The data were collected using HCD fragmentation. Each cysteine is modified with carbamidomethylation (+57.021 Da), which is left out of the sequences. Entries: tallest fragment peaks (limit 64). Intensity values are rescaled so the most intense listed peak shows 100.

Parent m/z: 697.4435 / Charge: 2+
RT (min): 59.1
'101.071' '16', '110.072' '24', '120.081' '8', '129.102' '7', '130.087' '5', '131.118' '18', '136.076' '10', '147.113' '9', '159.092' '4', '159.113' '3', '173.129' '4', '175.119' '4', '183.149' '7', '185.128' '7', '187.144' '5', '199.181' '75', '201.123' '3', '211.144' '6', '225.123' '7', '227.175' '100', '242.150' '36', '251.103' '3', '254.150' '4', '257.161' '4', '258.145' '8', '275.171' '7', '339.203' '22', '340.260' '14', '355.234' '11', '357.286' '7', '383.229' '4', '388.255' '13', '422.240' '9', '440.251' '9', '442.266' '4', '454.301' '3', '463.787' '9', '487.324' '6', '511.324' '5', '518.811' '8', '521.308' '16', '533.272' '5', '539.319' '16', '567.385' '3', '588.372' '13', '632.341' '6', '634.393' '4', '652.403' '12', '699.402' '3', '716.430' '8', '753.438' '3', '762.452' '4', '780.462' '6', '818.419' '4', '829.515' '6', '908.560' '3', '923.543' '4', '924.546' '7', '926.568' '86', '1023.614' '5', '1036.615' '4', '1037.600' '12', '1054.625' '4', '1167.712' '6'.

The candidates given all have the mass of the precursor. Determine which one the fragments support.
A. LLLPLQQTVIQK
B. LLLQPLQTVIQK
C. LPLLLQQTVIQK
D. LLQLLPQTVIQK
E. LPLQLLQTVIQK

Answer: B

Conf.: secure
Labelled peaks:
* 147.113 = y(1)
* 275.171 = y(2)
* 388.255 = y(3)
* 487.324 = y(4)
* 588.372 = y(5)
* 716.430 = y(6)
* 829.515 = y(7)
* 926.568 = y(8)
* 463.787 = y(8)++
* 1054.625 = y(9)
* 1167.712 = y(10)
* 227.175 = b(2)
* 340.260 = b(3)
* 129.102 = y(1)-H2O
* 130.087 = y(1)-NH3
* 257.161 = y(2)-H2O
* 258.145 = y(2)-NH3
* 699.402 = y(6)-NH3
* 908.560 = y(8)-H2O
* 1036.615 = y(9)-H2O
* 1037.600 = y(9)-NH3
* 518.811 = y(9)-H2O++
* 199.181 = a(2)
* 173.129 = internal TV-CO
* 183.149 = internal PL-CO
* 201.123 = internal TV
* 211.144 = internal PL
* 242.150 = internal LQ
* 339.203 = internal LQP
* 355.234 = internal LLQ
* 440.251 = internal PLQT
* 442.266 = internal LQTV
* 539.319 = internal PLQTV
* 652.403 = internal PLQTVI
* 101.071 = imm. Q